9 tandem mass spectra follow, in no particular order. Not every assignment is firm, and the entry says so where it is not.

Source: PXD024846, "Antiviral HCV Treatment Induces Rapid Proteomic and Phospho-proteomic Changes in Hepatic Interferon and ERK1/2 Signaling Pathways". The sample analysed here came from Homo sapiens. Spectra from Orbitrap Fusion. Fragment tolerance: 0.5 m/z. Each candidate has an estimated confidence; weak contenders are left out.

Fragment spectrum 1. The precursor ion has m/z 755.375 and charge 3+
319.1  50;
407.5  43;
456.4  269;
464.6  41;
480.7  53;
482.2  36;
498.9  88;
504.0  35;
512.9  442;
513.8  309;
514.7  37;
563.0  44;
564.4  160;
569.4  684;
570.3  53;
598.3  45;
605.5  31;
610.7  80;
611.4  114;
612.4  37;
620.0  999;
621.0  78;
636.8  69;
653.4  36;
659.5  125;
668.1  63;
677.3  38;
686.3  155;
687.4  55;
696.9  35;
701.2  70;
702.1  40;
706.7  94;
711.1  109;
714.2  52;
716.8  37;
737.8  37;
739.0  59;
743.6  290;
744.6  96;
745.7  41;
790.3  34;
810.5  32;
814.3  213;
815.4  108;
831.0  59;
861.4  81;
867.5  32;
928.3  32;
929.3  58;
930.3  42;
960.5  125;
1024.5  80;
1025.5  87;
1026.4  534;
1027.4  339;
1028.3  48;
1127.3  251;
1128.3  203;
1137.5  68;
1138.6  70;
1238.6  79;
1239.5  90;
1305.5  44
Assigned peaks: 319.1 -> y3, 714.2 -> y6, 929.3 -> y8, 1026.4 -> y9, 1127.3 -> y10, 564.4 -> y10^2+, 686.3 -> b6, 814.3 -> b8, 1024.5 -> b10, 512.9 -> b10^2+, 1137.5 -> b11, 569.4 -> b11^2+, 1238.6 -> b12, 620.0 -> b12^2+, 928.3 -> y9-H3PO4, 659.5 -> b13-H2O^2+, 810.5 -> b16-H3PO4^2+, 687.4 -> b6 13C, 815.4 -> b8 13C, 930.3 -> y8 13C, 1027.4 -> y9 13C, 1128.3 -> y10 13C
Top hit: (tmt)-SPSGGAAGPLLTPSQS(ph)LDGSR
Confidence: probable
Could also be: (tmt)-SPSGGAAGPLLTPS(ph)QSLDGSR [outside chance]

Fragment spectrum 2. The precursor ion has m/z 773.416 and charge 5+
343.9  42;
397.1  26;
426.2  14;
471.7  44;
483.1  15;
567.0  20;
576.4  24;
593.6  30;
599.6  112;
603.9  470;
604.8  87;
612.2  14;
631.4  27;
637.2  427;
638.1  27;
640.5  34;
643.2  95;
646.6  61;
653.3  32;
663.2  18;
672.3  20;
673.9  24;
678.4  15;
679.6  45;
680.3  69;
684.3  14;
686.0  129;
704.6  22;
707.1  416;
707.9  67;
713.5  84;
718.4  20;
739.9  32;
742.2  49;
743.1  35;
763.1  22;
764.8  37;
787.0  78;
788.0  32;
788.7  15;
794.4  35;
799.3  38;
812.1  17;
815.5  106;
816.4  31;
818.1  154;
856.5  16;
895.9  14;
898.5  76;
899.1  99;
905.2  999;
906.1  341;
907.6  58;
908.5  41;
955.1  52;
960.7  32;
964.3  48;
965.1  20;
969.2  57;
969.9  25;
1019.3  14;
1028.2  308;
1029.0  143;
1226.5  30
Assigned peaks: no ion series assigned
Top hit: no confident match

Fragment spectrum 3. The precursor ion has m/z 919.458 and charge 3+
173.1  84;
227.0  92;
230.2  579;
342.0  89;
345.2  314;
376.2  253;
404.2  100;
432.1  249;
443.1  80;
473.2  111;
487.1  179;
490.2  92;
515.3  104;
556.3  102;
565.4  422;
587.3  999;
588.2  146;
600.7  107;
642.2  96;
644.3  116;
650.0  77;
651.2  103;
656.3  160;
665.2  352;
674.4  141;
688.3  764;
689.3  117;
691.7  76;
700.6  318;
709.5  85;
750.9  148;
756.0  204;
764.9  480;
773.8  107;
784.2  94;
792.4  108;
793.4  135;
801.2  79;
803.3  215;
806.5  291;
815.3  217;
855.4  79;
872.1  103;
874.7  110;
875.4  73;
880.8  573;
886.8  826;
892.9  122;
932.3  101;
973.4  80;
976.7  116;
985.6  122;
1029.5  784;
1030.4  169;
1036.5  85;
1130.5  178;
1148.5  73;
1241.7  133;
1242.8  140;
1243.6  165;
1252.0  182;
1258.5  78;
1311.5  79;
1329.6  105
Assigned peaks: 376.2 -> y1, 490.2 -> y2, 587.3 -> y3, 688.3 -> y4, 803.3 -> y5, 932.3 -> y6, 1029.5 -> y7, 515.3 -> y7^2+, 1130.5 -> y8, 1258.5 -> y9, 1329.6 -> y10, 665.2 -> y10^2+, 892.9 -> y14^2+, 345.2 -> b1, 432.1 -> b2, 973.4 -> b5, 650.0 -> b8^2+, 473.2 -> y2-NH3, 656.3 -> y10-H2O^2+, 565.4 -> b7-H3PO4^2+, 600.7 -> b8-H3PO4^2+, 700.6 -> b10-H3PO4^2+, 764.9 -> b11-H3PO4^2+, 815.3 -> b12-H3PO4^2+, 855.4 -> b12-H2O^2+, 1036.5 -> b16-H3PO4^2+, 404.2 -> a2, 886.8 -> prec-H3PO4^3+, 588.2 -> y3 13C, 689.3 -> y4 13C, 1030.4 -> y7 13C
Top hit: (tmt)-DSPSK(tmt)SS(ph)AEAQTPEDTPNK(tmt)
Confidence: outside chance
Could also be: (tmt)-DSPSK(tmt)SSAEAQT(ph)PEDTPNK(tmt) [outside chance]; (tmt)-DSPSK(tmt)S(ph)SAEAQTPEDTPNK(tmt) [outside chance]; (tmt)-DSPS(ph)K(tmt)SSAEAQTPEDTPNK(tmt) [outside chance]

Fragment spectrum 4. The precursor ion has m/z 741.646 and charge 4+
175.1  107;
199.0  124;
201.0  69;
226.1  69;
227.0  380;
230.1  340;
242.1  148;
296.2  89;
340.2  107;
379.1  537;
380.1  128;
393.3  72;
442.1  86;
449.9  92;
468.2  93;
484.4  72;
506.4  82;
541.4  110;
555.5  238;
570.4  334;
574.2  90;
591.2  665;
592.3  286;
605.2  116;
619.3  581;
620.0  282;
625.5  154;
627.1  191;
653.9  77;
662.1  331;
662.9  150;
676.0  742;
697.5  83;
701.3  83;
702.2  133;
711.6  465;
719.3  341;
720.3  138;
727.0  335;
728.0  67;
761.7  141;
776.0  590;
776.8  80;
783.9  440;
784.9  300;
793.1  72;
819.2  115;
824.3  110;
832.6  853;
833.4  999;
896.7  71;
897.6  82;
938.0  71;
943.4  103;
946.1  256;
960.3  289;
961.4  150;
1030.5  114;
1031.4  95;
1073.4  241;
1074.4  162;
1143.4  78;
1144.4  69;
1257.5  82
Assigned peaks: 175.1 -> y1, 379.1 -> y3, 591.2 -> y5, 296.2 -> y5^2+, 719.3 -> y6, 960.3 -> y8, 1073.4 -> y9, 442.1 -> b3^2+, 555.5 -> b5^2+, 619.3 -> b6^2+, 676.0 -> b7^2+, 711.6 -> b8^2+, 776.0 -> b9^2+, 833.4 -> b10^2+, 946.1 -> b12^2+, 574.2 -> y5-NH3, 701.3 -> y6-H2O, 702.2 -> y6-NH3, 943.4 -> y8-NH3, 393.3 -> b3-H3PO4^2+, 449.9 -> b4-H3PO4^2+, 506.4 -> b5-H3PO4^2+, 570.4 -> b6-H3PO4^2+, 627.1 -> b7-H3PO4^2+, 662.9 -> b8-H3PO4^2+, 727.0 -> b9-H3PO4^2+, 783.9 -> b10-H3PO4^2+, 896.7 -> b12-H3PO4^2+, 380.1 -> y3 13C, 592.3 -> y5 13C, 720.3 -> y6 13C, 961.4 -> y8 13C, 1074.4 -> y9 13C
Top hit: (tmt)-K(tmt)ES(ph)LLQIAENPELQLQPDGFR
Confidence: secure

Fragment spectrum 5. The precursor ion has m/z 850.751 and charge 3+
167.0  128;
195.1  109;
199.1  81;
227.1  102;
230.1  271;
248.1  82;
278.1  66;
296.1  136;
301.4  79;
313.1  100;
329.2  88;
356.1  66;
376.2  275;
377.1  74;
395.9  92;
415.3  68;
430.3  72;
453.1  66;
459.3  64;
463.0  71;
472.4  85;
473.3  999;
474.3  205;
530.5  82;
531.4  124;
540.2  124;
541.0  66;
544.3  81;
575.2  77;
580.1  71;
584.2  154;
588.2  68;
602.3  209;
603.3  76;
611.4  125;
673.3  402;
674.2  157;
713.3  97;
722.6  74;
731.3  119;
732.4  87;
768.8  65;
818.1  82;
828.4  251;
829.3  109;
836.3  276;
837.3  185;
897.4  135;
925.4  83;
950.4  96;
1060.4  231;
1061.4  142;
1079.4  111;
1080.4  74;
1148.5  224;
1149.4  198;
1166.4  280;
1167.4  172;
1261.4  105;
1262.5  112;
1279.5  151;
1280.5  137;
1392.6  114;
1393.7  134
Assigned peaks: 376.2 -> y1, 473.3 -> y2, 602.3 -> y3, 731.3 -> y4, 828.4 -> y5, 329.2 -> b1, 430.3 -> b2, 544.3 -> b3, 673.3 -> b4, 836.3 -> b5, 950.4 -> b6, 1079.4 -> b7, 540.2 -> b7^2+, 1166.4 -> b8, 1279.5 -> b9, 1392.6 -> b10, 713.3 -> y4-H2O, 897.4 -> y6-H3PO4, 1060.4 -> y7-H3PO4, 1148.5 -> b8-H2O, 584.2 -> y3-H2O or b8^2+, 818.1 -> prec-H3PO4^3+, 377.1 -> y1 13C, 474.3 -> y2 13C, 603.3 -> y3 13C, 674.2 -> b4 13C, 829.3 -> y5 13C, 837.3 -> b5 13C, 1080.4 -> b7 13C, 1149.4 -> b8-H2O 13C, 1167.4 -> b8 13C, 1280.5 -> b9 13C
Top hit: (tmt)-VTNEYNESLLYS(ph)PEEPK(tmt)
Confidence: secure

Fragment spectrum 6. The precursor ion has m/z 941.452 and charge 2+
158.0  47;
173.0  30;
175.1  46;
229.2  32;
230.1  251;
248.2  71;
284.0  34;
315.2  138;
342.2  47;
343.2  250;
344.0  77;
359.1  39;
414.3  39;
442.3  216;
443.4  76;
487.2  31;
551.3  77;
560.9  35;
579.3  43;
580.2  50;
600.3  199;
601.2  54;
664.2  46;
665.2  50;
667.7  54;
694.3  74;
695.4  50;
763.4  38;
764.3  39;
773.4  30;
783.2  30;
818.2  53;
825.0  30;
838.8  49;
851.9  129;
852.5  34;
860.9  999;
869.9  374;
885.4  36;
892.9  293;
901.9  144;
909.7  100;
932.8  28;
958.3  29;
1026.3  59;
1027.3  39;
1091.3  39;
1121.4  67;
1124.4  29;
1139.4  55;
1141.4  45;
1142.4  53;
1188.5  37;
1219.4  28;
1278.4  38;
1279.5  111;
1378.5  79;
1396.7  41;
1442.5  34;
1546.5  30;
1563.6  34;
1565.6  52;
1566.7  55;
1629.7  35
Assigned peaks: 175.1 -> y1, 664.2 -> y5, 1188.5 -> y9, 343.2 -> b1, 442.3 -> b2, 579.3 -> b3, 694.3 -> b4, 158.0 -> y1-NH3, 763.4 -> b5-H3PO4, 560.9 -> b8-H3PO4^2+, 1442.5 -> b10-NH3, 315.2 -> a1, 414.3 -> a2, 892.9 -> prec-H3PO4^2+, 443.4 -> b2 13C
Top hit: (tmt)-LVHDS(ph)LEDLQM(ox)TR
Confidence: secure

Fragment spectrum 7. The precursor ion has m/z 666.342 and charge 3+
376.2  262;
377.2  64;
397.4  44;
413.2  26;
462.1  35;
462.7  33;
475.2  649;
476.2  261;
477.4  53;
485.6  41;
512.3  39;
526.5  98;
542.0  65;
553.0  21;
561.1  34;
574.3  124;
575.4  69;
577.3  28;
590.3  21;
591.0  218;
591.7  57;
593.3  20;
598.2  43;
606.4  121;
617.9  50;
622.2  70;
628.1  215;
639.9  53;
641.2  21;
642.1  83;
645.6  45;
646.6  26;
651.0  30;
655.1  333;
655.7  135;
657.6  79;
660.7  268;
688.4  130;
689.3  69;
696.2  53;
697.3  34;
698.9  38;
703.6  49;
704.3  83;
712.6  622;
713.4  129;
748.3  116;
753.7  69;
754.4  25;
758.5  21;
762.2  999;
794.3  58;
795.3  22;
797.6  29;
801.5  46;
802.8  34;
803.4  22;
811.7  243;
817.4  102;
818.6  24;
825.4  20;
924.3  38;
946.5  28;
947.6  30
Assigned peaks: 376.2 -> y1, 475.2 -> y2, 574.3 -> y3, 688.4 -> y4, 817.4 -> y5, 946.5 -> y6, 794.3 -> b4, 526.5 -> b6^2+, 591.0 -> b7^2+, 655.1 -> b8^2+, 811.7 -> b11^2+, 825.4 -> b5-H3PO4, 413.2 -> b5-H3PO4^2+, 606.4 -> b8-H3PO4^2+, 712.6 -> b9^2+ or b10-H3PO4^2+, 762.2 -> b10^2+ or b11-H3PO4^2+, 377.2 -> y1 13C, 476.2 -> y2 13C, 689.3 -> y4 13C, 795.3 -> b4 13C, 818.6 -> y5 13C
Top hit: (tmt)-S(ph)FLHEQEENVVK(tmt)
Confidence: secure

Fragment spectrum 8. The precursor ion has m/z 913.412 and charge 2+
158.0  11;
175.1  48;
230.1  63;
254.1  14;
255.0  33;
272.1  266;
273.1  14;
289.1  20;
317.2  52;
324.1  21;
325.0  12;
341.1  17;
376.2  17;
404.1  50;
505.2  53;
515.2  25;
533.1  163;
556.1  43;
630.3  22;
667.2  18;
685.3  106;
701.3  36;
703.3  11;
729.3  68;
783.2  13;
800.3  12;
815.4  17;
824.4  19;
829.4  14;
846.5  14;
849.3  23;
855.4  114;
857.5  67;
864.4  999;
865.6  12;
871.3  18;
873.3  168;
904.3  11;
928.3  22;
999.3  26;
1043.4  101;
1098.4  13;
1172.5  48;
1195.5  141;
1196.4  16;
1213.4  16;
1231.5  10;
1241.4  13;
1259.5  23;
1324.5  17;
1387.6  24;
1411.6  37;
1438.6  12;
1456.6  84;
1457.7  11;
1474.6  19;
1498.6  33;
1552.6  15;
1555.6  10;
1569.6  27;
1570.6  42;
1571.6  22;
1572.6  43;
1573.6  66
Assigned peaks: 175.1 -> y1, 272.1 -> y2, 783.2 -> y6, 317.2 -> b1, 404.1 -> b2, 533.1 -> b3, 630.3 -> b4, 729.3 -> b5, 857.5 -> b6, 928.3 -> b7, 1043.4 -> b8, 1172.5 -> b9, 1259.5 -> b10, 1387.6 -> b11, 255.0 -> y2-NH3, 341.1 -> y3-H3PO4, 556.1 -> y5-H3PO4, 685.3 -> y6-H3PO4, 800.3 -> y7-H3PO4, 871.3 -> y8-H3PO4, 999.3 -> y9-H3PO4, 1098.4 -> y10-H3PO4, 1195.5 -> y11-H3PO4, 1324.5 -> y12-H3PO4, 1411.6 -> y13-H3PO4, 515.2 -> b3-H2O, 1456.6 -> b12-H3PO4, 289.1 -> a1, 376.2 -> a2, 505.2 -> a3, 701.3 -> a5, 864.4 -> prec-H3PO4^2+, 1457.7 -> b12-H3PO4 13C
Top hit: (tmt)-SSEPVQADESQS(ph)PR
Confidence: secure

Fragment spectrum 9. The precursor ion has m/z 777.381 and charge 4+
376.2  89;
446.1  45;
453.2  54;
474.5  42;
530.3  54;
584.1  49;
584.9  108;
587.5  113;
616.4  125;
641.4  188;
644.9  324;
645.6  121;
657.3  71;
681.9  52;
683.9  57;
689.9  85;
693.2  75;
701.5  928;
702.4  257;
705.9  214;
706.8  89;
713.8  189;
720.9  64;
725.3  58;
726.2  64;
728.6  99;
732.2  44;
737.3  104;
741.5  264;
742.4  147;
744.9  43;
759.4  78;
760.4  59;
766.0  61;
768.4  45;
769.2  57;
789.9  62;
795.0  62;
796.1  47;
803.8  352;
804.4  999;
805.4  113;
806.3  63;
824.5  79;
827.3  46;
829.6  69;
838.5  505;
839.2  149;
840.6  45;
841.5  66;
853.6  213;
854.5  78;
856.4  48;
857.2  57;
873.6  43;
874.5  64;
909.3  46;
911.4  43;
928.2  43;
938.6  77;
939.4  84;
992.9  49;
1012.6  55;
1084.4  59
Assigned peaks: 376.2 -> y1, 804.4 -> y12^2+, 853.6 -> y13^2+, 938.6 -> y15^2+, 446.1 -> b2, 856.4 -> b5, 1084.4 -> b7, 616.4 -> b8^2+, 644.9 -> b9^2+, 838.5 -> b5-H2O
Top hit: (tmt)-SES(ph)NEDLFGLVPFDEITGSQQQK(tmt)
Confidence: favoured
Could also be: (tmt)-S(ph)ESNEDLFGLVPFDEITGSQQQK(tmt) [outside chance]